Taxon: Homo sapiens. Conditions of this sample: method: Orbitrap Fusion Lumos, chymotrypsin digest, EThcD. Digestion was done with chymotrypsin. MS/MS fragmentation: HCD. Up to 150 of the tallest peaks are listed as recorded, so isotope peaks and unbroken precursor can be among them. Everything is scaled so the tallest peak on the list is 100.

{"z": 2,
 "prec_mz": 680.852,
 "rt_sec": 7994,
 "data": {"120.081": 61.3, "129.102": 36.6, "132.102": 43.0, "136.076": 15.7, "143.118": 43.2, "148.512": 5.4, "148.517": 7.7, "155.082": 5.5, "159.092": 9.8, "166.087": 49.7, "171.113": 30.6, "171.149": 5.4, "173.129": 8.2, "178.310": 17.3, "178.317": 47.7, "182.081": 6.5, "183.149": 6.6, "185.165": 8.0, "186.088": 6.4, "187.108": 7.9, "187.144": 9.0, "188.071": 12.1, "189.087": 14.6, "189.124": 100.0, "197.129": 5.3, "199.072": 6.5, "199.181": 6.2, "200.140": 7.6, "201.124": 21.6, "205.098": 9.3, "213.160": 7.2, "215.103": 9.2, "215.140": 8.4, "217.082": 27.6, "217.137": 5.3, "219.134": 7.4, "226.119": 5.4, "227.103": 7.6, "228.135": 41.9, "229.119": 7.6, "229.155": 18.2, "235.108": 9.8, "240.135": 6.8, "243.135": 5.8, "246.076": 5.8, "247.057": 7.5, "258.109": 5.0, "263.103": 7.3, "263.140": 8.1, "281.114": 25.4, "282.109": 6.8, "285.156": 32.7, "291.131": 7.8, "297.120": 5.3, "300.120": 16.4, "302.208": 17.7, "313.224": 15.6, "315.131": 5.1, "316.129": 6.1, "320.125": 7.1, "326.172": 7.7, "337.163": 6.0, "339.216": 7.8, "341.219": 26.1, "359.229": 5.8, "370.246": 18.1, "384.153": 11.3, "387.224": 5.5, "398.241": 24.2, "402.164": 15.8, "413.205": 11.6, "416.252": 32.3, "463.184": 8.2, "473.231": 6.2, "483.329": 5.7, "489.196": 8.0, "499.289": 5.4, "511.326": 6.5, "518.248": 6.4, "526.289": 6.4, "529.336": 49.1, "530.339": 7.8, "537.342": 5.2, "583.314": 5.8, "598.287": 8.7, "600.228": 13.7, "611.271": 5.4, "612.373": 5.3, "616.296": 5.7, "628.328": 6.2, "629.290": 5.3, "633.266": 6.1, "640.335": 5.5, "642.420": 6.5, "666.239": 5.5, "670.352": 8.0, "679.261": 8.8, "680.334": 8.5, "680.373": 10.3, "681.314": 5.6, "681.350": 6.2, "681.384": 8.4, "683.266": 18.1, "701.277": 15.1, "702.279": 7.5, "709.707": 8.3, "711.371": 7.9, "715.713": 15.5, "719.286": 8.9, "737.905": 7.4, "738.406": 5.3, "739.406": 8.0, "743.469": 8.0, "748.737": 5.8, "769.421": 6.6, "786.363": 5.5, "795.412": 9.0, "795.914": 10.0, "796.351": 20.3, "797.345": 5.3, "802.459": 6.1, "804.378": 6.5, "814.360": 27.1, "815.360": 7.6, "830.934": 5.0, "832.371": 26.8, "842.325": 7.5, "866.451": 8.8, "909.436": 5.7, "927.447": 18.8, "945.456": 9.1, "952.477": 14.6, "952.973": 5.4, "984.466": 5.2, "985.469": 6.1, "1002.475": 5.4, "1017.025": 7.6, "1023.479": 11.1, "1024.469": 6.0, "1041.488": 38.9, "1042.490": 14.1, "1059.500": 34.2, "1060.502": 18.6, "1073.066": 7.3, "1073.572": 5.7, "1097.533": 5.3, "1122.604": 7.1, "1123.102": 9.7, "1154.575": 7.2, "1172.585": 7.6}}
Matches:
- SEGQSETILGGLGL [very high, 99%]
Modified residues: none
Molecular formula: C57H97N15O23
From protein: Aldo-keto reductase family 7 member A3 (AKR7A3, O95154)
Residues: 50-63
Protein's organism: Homo sapiens
Order taken from the database: S1-E2, G3-Q4
Explained peaks: 132.102: y1, 171.113: y2-H2O, 189.087: a2, 189.124: y2, 199.072: b2-H2O, 217.082: b2, 228.135: int. LGG, 285.156: int. GGLG, 297.120: int. EGQ-H2O, 302.208: y3, 315.131: int. EGQ, 341.219: y4-H2O, 359.229: y4, 384.153: b4-H2O, 402.164: b4, 416.252: y5, 489.196: b5, 529.336: y6, 530.339: y6 isotope, 600.228: b6-H2O, 642.420: y7, 701.277: b7-H2O, 702.279: b7-H2O isotope, 719.286: b7, 743.469: y8, 804.378: a8, 814.360: b8-H2O, 815.360: b8-H2O isotope, 832.371: b8, 927.447: b9-H2O, 945.456: b9, 984.466: b10-H2O, 985.469: b10-H2O isotope, 1002.475: b10, 1041.488: b11-H2O, 1042.490: b11-H2O isotope, 1059.500: b11, 1060.502: b11 isotope, 1154.575: b12-H2O, 1172.585: b12